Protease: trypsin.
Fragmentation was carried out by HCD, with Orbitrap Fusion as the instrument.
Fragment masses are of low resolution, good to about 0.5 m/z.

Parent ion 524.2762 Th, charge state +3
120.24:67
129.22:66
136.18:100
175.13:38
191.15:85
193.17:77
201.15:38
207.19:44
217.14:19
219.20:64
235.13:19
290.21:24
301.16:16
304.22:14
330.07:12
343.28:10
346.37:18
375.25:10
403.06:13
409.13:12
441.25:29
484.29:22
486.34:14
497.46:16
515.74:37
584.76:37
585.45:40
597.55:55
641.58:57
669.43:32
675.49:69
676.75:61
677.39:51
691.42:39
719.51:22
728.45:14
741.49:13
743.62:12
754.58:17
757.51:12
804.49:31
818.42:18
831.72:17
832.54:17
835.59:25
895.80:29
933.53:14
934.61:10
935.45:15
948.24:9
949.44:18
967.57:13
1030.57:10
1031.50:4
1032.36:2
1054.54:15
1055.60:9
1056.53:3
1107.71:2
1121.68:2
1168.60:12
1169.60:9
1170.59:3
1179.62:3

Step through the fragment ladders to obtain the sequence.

The precursor appears at m/z 524.2762 with charge 3+; its neutral mass is 1569.807 Da.

y ladder, starting at 19.018 for water plus a proton, read from the C-terminus:
y1 175.13: +156.11 = R
y2 304.22: +129.09 = E
y3 441.25: +137.03 = H
y5 691.42: +250.17 = a gap (could be C + F, or C + M(+15.99), or H + L/I, or S + Y, in either order)
y6 804.49: +113.07 = L/I
y7 967.57: +163.08 = Y
y8 1054.54: +86.97 = S
y9 1168.60: +114.06 = N
Last y ion to MH+: 402.21 = a gap, left open

b ladder as read from the N-terminus, with a proton (1.007) as the base:
b2 219.20: +218.19 = a gap (could be A + F, or A + M(+15.99), or C + D, or M + S, in either order)
b3 290.21: +71.01 = A

Joining the ladders at b 290.21 and y 1168.60: 113.01 = L/I

So far the sequence reads <218.19>ALNSYL<250.17>HER, with masses in place of the unread parts. L is written for L/I.

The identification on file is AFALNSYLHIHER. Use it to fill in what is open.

218.19 Da is AF, whose residues add up to 218.106.
250.17 Da is HI, whose residues add up to 250.143.
Total: 1569.805 Da calculated, 1569.807 Da from the precursor.

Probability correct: 0.99
Peak identities: imm(F) 120.24, imm(Y) 136.18, y1+ 175.13, a2+ 191.15, b2-H2O+ 201.15, b2+ 219.20, b3+ 290.21, y2+ 304.22, y5++ or y8-H2O+++ 346.37, a4+ or b7-H2O++ 375.25, y6++ 403.06, y3+ 441.25, y7++ 484.29, y9++ 584.76, y10++ 641.58, y11++ 676.75, y5+ 691.42, y12-H2O++ 741.49, y6+ 804.49, y7+ 967.57, y8+ 1054.54, y8+ M+1 1055.60, y9+ 1168.60, y9+ M+1 1169.60